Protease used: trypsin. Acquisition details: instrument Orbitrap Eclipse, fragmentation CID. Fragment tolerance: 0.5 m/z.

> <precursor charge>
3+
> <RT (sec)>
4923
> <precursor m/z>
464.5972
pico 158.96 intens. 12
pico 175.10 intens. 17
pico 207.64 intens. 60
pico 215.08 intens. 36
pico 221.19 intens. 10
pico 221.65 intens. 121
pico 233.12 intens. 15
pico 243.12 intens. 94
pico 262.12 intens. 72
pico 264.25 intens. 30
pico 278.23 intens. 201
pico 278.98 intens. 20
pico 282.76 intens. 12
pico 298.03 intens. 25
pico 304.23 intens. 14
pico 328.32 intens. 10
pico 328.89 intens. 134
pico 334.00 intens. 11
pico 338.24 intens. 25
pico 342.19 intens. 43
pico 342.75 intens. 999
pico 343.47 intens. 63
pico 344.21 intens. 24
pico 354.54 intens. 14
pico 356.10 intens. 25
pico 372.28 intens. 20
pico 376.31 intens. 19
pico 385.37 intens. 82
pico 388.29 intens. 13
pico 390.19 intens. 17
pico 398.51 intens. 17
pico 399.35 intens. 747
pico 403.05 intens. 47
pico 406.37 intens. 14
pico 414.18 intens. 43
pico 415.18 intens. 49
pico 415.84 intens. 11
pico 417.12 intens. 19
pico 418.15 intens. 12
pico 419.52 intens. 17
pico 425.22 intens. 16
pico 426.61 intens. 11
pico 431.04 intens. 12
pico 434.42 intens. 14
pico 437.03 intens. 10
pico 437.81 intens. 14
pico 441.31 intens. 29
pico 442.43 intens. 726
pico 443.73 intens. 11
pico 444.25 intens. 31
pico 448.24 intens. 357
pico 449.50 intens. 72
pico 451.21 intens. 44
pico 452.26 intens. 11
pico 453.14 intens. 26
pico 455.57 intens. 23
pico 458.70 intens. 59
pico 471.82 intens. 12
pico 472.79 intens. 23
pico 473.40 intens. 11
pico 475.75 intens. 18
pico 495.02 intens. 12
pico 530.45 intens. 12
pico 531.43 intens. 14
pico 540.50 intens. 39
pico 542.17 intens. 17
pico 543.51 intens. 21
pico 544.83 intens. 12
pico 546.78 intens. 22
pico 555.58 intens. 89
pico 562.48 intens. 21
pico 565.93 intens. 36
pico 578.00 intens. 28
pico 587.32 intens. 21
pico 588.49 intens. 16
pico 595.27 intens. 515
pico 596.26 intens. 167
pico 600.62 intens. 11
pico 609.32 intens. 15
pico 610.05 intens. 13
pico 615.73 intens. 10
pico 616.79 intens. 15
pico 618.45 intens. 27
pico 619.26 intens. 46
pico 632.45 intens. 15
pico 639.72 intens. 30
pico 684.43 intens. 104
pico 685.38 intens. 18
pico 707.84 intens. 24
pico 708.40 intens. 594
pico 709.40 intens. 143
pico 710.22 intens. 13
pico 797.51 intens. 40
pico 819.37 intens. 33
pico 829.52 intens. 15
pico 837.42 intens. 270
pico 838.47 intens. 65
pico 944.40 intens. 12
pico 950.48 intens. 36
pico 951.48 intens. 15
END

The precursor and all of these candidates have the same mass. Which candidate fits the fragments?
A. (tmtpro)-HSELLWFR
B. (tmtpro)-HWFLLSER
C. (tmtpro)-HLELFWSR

C fits best. b and y ions with a match: 6 for A, 9 for B and 23 for C.

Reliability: confident
Fragment annotation:
- b3++, 342.75
- b4++, 399.35
- b1+, 442.43
- y5+, 708.40
- y4+, 595.27
- y3+, 448.24
- y6+, 837.42
- b2++, 278.23
- y4+ isotope, 596.26
- y5+ isotope, 709.40
- b1++, 221.65
- b3+, 684.43
- y2+, 262.12
- y6+ isotope, 838.47
- b4+, 797.51
- y7+, 950.48
- b6++, 565.93
- b5++, 472.79
- b3+ isotope, 685.38
- y7+ isotope, 951.48